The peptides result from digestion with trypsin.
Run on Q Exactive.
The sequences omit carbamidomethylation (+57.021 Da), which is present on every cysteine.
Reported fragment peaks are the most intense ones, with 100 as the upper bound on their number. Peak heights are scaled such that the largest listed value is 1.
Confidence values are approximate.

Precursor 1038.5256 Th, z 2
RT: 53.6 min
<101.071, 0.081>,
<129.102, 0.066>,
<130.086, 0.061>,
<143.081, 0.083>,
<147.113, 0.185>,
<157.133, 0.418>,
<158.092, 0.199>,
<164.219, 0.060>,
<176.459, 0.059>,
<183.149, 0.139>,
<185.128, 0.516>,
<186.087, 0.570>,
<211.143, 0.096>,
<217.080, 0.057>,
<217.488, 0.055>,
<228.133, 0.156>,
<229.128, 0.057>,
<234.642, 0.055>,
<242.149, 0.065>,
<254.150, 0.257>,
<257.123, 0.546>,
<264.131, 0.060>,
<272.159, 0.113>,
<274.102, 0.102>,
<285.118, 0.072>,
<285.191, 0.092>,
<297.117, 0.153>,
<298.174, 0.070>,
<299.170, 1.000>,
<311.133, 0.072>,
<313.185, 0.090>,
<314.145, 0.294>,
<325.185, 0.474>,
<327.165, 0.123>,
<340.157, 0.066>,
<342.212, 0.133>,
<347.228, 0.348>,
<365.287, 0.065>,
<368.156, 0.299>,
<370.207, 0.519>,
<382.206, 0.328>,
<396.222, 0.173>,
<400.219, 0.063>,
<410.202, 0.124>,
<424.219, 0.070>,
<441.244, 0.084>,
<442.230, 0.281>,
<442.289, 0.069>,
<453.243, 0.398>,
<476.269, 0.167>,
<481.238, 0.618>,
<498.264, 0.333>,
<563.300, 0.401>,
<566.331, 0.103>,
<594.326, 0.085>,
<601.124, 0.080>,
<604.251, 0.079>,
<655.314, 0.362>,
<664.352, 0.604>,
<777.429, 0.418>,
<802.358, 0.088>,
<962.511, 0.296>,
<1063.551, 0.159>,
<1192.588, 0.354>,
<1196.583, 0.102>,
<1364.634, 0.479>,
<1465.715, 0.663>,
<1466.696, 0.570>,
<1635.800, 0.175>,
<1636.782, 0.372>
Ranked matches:
* ALNAAGITGDETGQLTSESLK	0.99
Mods: none | Calculated mass: 2075.0382 Da | Backbone bonds with an ion: 16 of 20
Peak annotations:
- 147.113: y1
- 347.228: y3
- 476.269: y4
- 563.300: y5
- 664.352: y6
- 777.429: y7
- 962.511: y9
- 1063.551: y10
- 1192.588: y11
- 1364.634: y13
- 1465.715: y14
- 1635.800: y16
- 185.128: b2
- 299.170: b3
- 370.207: b4
- 441.244: b5
- 498.264: b6
- 129.102: y1-H2O
- 130.086: y1-NH3
- 424.219: b5-NH3
- 481.238: b6-NH3
- 594.326: b7-NH3
- 157.133: a2
- 342.212: a4
- 143.081: int(AA)
- 158.092: int(NA-CO)
- 186.087: int(NA)
- 217.080: int(SE)
- 228.133: int(LN)
- 242.149: int(QL)
- 254.150: int(GIT-H2O)
- 257.123: int(NAA)
- 272.159: int(GIT)
- 274.102: int(TGD)
- 313.185: int(AAGI)
- 314.145: int(NAAG)
- 400.219: int(TGQL)
- 101.071: immonium Q